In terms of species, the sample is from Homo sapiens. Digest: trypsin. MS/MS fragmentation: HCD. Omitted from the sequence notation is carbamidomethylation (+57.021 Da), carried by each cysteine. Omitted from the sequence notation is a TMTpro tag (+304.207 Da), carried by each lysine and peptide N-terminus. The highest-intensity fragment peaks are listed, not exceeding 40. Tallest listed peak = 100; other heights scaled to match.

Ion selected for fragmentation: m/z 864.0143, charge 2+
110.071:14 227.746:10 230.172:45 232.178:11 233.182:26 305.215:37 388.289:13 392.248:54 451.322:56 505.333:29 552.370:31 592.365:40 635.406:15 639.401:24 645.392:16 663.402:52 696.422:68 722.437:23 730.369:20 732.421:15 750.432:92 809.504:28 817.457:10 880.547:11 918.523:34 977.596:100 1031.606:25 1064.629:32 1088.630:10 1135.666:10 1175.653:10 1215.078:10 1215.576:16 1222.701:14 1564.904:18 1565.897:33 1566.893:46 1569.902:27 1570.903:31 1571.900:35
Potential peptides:
#1 SLSASPALGSTK [99%]
Mods: only the fixed ones
Chemical formula: C63[13C]14H133N15[15N]4O24
Precursor error: +1.1 ppm
Bonds covered: 11 of 11
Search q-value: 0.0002
Organism: Homo sapiens
Neutral mass: 1726.014 Da
Peak labels: 451.322 is y1+; 552.370 is y2+; 639.401 is y3+; 696.422 is y4+; 809.504 is y5+; 880.547 is y6+; 977.596 is y7+; 1064.629 is y8+; 1135.666 is y9+; 1222.701 is y10+; 392.248 is b1+; 505.333 is b2+; 592.365 is b3+; 663.402 is b4+; 750.432 is b5+; 918.523 is b7+; 1031.606 is b8+; 1088.630 is b9+; 1175.653 is b10+; 645.392 is b4-H2O+; 732.421 is b5-H2O+; 635.406 is a4+; 722.437 is a5+; 305.215 is intact tag